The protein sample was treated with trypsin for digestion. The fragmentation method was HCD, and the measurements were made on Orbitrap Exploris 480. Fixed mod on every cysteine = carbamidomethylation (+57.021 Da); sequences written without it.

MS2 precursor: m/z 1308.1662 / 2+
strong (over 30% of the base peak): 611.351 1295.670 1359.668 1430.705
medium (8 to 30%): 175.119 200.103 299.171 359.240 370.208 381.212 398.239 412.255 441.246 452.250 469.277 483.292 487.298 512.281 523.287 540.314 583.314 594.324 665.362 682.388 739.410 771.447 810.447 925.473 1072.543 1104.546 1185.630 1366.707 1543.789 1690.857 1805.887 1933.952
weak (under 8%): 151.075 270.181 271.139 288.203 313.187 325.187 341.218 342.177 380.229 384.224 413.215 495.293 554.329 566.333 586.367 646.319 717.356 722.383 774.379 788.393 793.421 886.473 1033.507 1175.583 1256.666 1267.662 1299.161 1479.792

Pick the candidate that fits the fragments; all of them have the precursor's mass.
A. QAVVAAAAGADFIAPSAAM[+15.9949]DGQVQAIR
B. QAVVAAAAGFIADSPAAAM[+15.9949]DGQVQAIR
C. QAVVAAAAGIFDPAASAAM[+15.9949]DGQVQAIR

A, sequence QAVVAAAAGADFIAPSAAM[+15.9949]DGQVQAIR. Looking at matched b and y ions, we get 29 for A, 21 for B and 19 for C.

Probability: 0.99
What each peak is: {"y1": 175.12, "y2": 288.20, "y3": 359.24, "y4": 487.30, "y5": 586.37, "y7": 771.45, "y8": 886.47, "y9": 1033.51, "y10": 1104.55, "y11": 1175.58, "y13": 1359.67, "y14": 1430.71, "y15": 1543.79, "y16": 1690.86, "y17": 1805.89, "y19": 1933.95, "b2": 200.10, "b3": 299.17, "b4": 398.24, "b5": 469.28, "b6": 540.31, "b7": 611.35, "b8": 682.39, "b9": 739.41, "b10": 810.45, "b11": 925.47, "b12": 1072.54, "b13": 1185.63, "b14": 1256.67, "y13-CH4SO": 1295.67, "y14-CH4SO": 1366.71, "y15-CH4SO": 1479.79, "b4-H2O": 380.23, "b4-NH3": 381.21, "b5-NH3": 452.25, "b6-NH3": 523.29, "b7-NH3": 594.32, "b8-NH3": 665.36, "b9-NH3": 722.38, "b10-NH3": 793.42, "parent-H2O++": 1299.16, "internal AVV": 270.18, "internal AAAG": 271.14, "internal QAI": 313.19, "internal AVVA": 341.22, "internal VQAI": 412.26, "internal GQVQ": 413.22}